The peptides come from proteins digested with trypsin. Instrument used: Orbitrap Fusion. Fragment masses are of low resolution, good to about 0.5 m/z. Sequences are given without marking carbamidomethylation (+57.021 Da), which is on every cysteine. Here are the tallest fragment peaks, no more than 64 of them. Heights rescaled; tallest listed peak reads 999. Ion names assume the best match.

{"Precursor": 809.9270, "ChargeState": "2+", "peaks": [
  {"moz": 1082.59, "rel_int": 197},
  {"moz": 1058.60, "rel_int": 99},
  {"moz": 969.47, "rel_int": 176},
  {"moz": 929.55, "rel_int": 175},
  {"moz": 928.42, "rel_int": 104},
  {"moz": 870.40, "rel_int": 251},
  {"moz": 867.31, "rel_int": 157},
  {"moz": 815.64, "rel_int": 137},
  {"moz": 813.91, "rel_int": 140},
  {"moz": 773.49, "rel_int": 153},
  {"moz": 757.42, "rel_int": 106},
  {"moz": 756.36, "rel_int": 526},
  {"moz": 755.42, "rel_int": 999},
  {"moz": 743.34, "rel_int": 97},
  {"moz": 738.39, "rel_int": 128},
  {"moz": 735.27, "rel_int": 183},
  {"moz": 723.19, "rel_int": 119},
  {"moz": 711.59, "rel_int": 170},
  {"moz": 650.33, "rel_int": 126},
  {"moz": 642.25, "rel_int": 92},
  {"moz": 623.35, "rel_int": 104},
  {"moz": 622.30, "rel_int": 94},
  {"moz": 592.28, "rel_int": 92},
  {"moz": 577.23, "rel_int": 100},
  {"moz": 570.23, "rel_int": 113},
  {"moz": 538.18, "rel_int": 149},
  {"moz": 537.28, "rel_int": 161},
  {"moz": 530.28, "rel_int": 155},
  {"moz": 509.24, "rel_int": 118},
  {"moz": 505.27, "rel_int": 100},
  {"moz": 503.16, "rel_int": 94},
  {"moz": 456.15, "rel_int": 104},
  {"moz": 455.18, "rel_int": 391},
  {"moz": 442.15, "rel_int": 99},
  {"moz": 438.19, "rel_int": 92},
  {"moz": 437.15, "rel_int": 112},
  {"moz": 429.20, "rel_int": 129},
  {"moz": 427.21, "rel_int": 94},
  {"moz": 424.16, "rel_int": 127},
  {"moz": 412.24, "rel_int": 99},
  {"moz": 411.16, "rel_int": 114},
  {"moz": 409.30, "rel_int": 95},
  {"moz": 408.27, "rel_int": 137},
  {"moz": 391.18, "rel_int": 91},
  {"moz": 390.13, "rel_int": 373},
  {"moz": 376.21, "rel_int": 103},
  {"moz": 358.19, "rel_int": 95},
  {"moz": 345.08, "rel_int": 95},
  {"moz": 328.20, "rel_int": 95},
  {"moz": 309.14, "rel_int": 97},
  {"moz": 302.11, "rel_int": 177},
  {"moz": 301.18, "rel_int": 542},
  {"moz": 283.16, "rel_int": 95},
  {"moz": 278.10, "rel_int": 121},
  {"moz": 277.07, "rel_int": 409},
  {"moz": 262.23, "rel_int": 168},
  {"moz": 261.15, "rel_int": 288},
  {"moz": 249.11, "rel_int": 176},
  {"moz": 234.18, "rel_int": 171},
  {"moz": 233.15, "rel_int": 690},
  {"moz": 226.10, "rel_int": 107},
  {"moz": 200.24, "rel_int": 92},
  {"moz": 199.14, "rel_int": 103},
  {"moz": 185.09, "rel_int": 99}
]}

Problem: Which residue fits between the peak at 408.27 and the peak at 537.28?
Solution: gap=129.01; residue=glutamate (E); residue mass=129.04

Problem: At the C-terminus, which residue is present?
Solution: Lysine, K.

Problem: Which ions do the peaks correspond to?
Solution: y3 +PGK 301.18, y4 +Q 429.20, y5 +T 530.28, y7 +PQ 755.42, y8 +D 870.40, y9 +V 969.47, y10 +L 1082.59, b2 +FI 261.15, b3 +F 408.27, b4 +E 537.28, b5 +L 650.33, y3-H2O 283.16, y7-NH3 738.39, b3-H2O 390.13, a2 233.15, a4 509.24, a5 622.30, b3-H2O+i 391.18, y7+i 756.36

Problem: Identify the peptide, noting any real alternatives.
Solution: FIFELVDPQTQPGK (confidence 0.99)

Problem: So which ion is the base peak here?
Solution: m/z 755.42 = y7; the last 7 residues (PQTQPGK), charge 1+.

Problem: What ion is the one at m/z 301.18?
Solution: The ion at m/z 301.18 is y3, corresponding to the last 3 residues (PGK), charge 1+.

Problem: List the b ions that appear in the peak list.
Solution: b2, b3, b4 and b5.

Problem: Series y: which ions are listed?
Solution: y3, y4, y5, y7, y8, y9 and y10.